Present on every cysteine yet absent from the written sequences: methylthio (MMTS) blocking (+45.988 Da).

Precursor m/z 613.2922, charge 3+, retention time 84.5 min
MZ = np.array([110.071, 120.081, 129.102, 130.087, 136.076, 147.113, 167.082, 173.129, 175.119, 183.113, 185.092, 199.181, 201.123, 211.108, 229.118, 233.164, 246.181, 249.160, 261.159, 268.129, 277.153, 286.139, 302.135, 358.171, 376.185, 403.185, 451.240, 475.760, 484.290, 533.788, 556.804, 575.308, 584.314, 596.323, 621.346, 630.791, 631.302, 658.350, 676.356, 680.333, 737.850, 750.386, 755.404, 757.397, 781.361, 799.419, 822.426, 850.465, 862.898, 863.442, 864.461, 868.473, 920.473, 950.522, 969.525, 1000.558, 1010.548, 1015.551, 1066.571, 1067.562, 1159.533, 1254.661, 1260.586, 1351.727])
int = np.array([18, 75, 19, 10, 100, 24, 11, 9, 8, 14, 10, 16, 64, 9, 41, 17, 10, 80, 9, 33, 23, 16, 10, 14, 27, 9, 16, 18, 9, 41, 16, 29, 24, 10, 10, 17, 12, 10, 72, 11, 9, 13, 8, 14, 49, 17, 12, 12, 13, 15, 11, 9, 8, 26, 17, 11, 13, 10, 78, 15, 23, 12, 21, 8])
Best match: IYSDVTCFLEHVTHK (high)
Modifications: only the fixed ones
Elemental formula: C82H124N20O24S2
Share of listed intensity explained: 40%
Cleavages seen: 11 of 14
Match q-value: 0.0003
Protein match: Alpha-mannosidase 2 (Man2a1, P28494)
Species: Rattus norvegicus
Neutral mass: 1836.855 Da
Fragment matches:
ion	m/z
y1 +K	147.11
y4 +VTH	484.29
y5 +H	621.35
y6 +E	750.39
y8 +FL	1010.55
y9 +C	1159.53
y10 +T	1260.59
y10²⁺	630.79
y11²⁺ +V	680.33
y12²⁺ +D	737.85
y13²⁺ +S	781.36
y14²⁺ +Y	862.90
b2 +IY	277.15
y1-H2O	129.10
y1-NH3	130.09
a2	249.16
internal SDV	302.14
internal SDVT	403.19
immonium H	110.07
immonium F	120.08
immonium Y	136.08

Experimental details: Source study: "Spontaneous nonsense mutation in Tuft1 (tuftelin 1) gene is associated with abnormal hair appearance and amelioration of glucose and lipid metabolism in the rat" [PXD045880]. The origin of the sample is Rattus norvegicus. Experimental condition: strain: BXH6 recombinant inbred; material: liver; genotype: wild type. The sample was digested using trypsin. Acquired on Orbitrap Exploris 480 with HCD.